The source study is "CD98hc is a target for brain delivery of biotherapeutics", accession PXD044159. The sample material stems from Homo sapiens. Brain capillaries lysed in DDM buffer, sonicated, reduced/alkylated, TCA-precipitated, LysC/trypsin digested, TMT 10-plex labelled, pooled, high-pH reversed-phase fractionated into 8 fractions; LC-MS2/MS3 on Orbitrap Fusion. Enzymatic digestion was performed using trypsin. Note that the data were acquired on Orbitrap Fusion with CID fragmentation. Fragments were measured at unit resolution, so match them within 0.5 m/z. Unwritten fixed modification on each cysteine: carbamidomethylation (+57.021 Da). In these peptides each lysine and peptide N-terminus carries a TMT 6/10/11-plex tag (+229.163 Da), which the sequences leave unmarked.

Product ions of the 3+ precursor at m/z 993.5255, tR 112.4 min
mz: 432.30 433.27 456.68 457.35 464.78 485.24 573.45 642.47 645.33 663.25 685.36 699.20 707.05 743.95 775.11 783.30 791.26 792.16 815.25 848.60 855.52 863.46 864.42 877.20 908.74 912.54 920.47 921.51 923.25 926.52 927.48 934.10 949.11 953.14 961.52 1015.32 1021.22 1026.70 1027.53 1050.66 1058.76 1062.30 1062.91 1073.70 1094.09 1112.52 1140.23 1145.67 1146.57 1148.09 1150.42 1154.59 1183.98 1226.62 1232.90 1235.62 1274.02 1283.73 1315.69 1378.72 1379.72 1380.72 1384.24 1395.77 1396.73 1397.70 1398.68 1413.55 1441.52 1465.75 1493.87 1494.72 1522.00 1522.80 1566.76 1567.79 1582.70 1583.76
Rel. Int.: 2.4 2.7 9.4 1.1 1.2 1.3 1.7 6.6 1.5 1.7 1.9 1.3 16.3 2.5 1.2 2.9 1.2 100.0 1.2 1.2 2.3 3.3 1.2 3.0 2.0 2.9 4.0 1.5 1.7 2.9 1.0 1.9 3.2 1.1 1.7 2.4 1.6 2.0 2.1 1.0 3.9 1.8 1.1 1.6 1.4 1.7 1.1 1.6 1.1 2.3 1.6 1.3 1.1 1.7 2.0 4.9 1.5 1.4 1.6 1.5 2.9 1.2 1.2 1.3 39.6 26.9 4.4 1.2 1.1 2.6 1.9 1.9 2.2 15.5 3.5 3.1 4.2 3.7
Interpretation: GDIGIGIAGENGLP(ox)GPP(ox)GPQGPP(ox)GYGK
Certainty: 0.65
Runners-up: other (prob. 0.35)
Marked peaks: y14 2+ 792.16, b13 1396.73, b13 M+1 1397.70, y12 2+ 707.05, y14 1582.70, y7 920.47, b21 2+ 1058.76, y14 M+1 1583.76, b15 1566.76, y6 863.46, b15 M+1 1567.79, y16 2+ 877.20, b8 926.52, b13-NH3 1379.72, y2 433.27, y6 2+ 432.30, b7 855.52, y24 2+ 1232.90, y7 M+1 921.51, b13-NH3 M+1 1380.72, y6 M+1 864.42, b8 M+1 927.48